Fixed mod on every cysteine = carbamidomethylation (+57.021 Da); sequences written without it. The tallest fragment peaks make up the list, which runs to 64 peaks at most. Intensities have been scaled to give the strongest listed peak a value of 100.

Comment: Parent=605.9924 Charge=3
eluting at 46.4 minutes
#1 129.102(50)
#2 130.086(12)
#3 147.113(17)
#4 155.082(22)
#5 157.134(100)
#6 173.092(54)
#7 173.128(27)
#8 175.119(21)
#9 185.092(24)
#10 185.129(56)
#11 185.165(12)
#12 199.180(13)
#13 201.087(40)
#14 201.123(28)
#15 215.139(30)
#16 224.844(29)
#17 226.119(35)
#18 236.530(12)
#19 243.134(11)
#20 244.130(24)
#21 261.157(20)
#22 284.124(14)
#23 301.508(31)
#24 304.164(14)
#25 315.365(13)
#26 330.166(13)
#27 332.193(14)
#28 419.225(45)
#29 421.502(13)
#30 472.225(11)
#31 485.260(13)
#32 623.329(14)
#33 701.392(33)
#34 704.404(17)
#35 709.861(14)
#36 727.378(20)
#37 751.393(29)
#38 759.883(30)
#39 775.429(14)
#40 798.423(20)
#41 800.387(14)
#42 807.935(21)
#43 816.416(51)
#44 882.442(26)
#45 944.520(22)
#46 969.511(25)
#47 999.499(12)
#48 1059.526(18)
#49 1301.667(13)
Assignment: ALITTAFEHGASVVSANK
Match probability: 99%
Next best: -
Formula: C80H130N22O26
Calculated mass: 1814.9527 Da
Share of listed intensity explained: 40%
Cleavages seen: 9 of 17
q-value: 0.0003
Order not shown by the fragments: A1-L2, T4-E8, H9-G10, S12-V14
Fragment ions: [(147.113, "y1"), (261.157, "y2"), (332.193, "y3"), (419.225, "y4"), (704.404, "y7"), (775.429, "y8"), (969.511, "y10"), (485.260, "y10(2+)"), (759.883, "y15(2+)"), (816.416, "y16(2+)"), (185.129, "b2"), (129.102, "y1-H2O"), (130.086, "y1-NH3"), (244.130, "y2-NH3"), (157.134, "a2")]

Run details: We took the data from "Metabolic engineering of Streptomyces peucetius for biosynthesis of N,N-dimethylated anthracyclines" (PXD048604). The origin of the sample is Streptomyces peucetius subsp. caesius. Digestion enzyme: trypsin. Instrument used: Q Exactive HF. Fragmentation used: HCD.